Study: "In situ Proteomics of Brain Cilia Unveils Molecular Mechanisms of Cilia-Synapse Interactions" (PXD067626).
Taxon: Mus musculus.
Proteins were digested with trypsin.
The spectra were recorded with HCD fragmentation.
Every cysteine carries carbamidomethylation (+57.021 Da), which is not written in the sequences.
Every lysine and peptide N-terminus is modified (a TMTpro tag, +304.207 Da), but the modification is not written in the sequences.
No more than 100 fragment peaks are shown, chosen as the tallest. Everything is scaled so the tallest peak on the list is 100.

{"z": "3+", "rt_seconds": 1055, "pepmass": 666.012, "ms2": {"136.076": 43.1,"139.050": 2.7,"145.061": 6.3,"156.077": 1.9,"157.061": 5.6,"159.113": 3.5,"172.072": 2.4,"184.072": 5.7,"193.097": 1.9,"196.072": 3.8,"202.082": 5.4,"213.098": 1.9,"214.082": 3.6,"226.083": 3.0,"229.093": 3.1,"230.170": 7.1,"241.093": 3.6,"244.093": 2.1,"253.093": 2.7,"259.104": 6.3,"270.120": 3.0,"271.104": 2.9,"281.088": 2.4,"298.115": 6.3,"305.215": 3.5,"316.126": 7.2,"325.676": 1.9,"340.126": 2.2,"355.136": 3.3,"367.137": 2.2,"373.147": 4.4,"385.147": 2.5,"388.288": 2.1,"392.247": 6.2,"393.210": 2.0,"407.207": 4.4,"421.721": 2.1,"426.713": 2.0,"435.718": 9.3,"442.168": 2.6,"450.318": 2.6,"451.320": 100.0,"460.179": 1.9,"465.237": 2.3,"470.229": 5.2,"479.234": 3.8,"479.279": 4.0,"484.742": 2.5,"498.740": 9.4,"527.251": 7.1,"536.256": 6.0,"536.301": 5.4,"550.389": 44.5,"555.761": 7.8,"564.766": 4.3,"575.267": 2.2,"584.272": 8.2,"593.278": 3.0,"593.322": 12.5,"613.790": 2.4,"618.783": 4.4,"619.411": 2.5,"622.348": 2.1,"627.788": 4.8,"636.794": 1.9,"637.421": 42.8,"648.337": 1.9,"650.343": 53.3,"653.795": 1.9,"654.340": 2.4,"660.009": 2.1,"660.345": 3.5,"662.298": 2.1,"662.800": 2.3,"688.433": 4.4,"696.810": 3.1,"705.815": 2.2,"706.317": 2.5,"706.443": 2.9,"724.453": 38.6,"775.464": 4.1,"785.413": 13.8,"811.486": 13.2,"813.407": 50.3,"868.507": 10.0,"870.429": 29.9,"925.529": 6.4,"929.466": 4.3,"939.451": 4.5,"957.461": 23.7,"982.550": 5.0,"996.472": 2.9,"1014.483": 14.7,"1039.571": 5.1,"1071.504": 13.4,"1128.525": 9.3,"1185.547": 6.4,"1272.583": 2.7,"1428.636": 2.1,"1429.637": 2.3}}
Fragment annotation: 451.320 [y1], 550.389 [y2], 637.421 [y3], 724.453 [y4], 811.486 [y5], 868.507 [y6], 925.529 [y7], 982.550 [y8], 1039.571 [y9], 392.247 [b1], 479.279 [b2], 536.301 [b3], 593.322 [b4], 650.343 [b5], 813.407 [b6], 870.429 [b7], 957.461 [b8], 1014.483 [b9], 1071.504 [b10], 1128.525 [b11], 1185.547 [b12], 1272.583 [b13], 619.411 [y3-H2O], 706.443 [y4-H2O], 939.451 [b8-H2O], 996.472 [b9-H2O], 1428.636 [b15-H2O], 622.348 [a5], 785.413 [a6], 929.466 [a8], 660.009 [p-H2O^3], 145.061 [SG internal], 172.072 [GGG internal], 184.072 [SGG-H2O internal], 202.082 [SGG internal], 229.093 [GGGG internal], 259.104 [SGGG internal], 136.076 [immonium Y], 305.215 [cleaved tag], 660.345 [p-H2O^3+i], 1429.637 [b15-H2O+i]
Interpretation: SSGGGYGSGGGGSSSVK
Probability: 99%
Mods: only the fixed ones
Chemical formula: C70[13C]14H136N20[15N]4O31
Theoretical neutral mass: 1995.0154 Da
Matched intensity: 74%
Protein: Keratin, type II cytoskeletal 2 epidermal (KRT2, P35908)
Protein's organism: Homo sapiens
Precursor neutral mass: 1995.014 Da
Residues the ladder does not order: none